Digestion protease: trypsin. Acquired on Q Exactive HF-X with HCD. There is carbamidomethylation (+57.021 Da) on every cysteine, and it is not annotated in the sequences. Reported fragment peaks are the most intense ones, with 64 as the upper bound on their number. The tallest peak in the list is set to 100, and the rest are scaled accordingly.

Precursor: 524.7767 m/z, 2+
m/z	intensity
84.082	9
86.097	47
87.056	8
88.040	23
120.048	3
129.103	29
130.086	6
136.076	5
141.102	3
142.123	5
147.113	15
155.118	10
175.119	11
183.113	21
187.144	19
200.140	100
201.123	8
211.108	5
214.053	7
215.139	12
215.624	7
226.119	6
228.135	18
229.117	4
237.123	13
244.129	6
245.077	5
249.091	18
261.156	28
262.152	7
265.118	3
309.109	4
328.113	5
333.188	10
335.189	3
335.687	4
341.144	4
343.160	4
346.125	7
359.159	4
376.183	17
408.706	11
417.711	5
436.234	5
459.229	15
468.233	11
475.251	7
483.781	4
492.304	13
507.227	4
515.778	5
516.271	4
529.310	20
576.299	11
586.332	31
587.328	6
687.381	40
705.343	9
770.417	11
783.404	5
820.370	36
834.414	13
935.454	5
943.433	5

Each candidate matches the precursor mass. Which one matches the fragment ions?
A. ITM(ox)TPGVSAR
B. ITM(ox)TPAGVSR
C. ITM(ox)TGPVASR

Choice C, ITM(ox)TGPVASR. b and y ions with a match: 9 for A, 9 for B and 11 for C.

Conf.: high
What each peak is: 86.097 imm L/I | 175.119 y1 | 187.144 a2 | 215.139 b2 | 262.152 y2 | 333.188 y3 | 335.189 y7-H2O(2+) | 408.706 y8-H2O(2+) | 417.711 y8(2+) | 436.234 y9-CH4SO(2+) | 459.229 y9-H2O(2+) | 468.233 y9(2+) | 529.310 y5 | 586.332 y6 | 687.381 y7 | 770.417 y8-CH4SO | 834.414 y8 | 935.454 y9
Likely also present: NLDETVDNK, 2+, precursor 524.25. Ions: 147.113 y1 | 228.135 b2 | 261.156 y2 | 343.160 b3 | 376.183 y3 | 475.251 y4 | 576.299 y5 | 705.343 y6 | 820.370 y7